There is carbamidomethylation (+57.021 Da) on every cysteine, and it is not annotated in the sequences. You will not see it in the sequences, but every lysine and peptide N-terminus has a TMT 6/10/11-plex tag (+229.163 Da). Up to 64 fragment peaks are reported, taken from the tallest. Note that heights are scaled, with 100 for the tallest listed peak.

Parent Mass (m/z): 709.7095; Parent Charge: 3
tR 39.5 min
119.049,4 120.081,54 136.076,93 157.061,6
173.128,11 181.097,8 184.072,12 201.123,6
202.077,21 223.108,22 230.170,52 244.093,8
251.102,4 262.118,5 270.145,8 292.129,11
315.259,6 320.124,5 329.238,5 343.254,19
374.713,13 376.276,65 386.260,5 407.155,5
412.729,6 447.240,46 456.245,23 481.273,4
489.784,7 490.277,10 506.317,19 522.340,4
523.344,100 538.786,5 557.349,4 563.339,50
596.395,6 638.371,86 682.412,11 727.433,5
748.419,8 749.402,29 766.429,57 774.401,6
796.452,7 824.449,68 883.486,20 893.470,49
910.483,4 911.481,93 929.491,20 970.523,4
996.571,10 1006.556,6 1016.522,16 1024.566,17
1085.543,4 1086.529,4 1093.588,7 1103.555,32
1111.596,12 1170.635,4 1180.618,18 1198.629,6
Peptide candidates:
#1 LYGFNSISSYQDFK (99%)
Theoretical neutral mass: 2126.1090 Da
Error: -1.1 ppm
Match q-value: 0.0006
From protein: GH3 auxin-responsive promoter family protein (EU348_19535, A0A411DS96)
Precursor neutral mass: 2126.107 Da
Stretches of unproven order: F4-N5
Peak annotations:
imm F: 120.081
imm Y: 136.076
int(SI-CO): 173.128
int(SI): 201.123
int(SY-CO): 223.108
tag ion: 230.170
int(QD): 244.093
int(SY): 251.102
int(FN): 262.118
int(YQ): 292.129
a_1: 315.259
b_1: 343.254
y_4-H2O++: 374.713
y_1: 376.276
int(YQD): 407.155
y_5-H2O++: 456.245
b_2: 506.317
y_2: 523.344
b_3: 563.339
y_3: 638.371
y_4-H2O: 748.419
y_4-NH3: 749.402
y_4: 766.429
a_5: 796.452
b_5: 824.449
a_6: 883.486
b_6-H2O: 893.470
b_6: 911.481
y_5: 929.491
a_7: 996.571
b_7-H2O: 1006.556
y_6: 1016.522
b_7: 1024.566
y_7-H2O: 1085.543
y_7-NH3: 1086.529
b_8-H2O: 1093.588
y_7: 1103.555
b_8: 1111.596
a_9: 1170.635
b_9-H2O: 1180.618
b_9: 1198.629

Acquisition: organism=Chryseobacterium sp. P567. Experimental condition: strain: WX1; material: cells; time: 24 h; medium: doxycycline degradation medium. Proteins were proteolysed with trypsin. Acquired on Orbitrap Exploris 480 with HCD.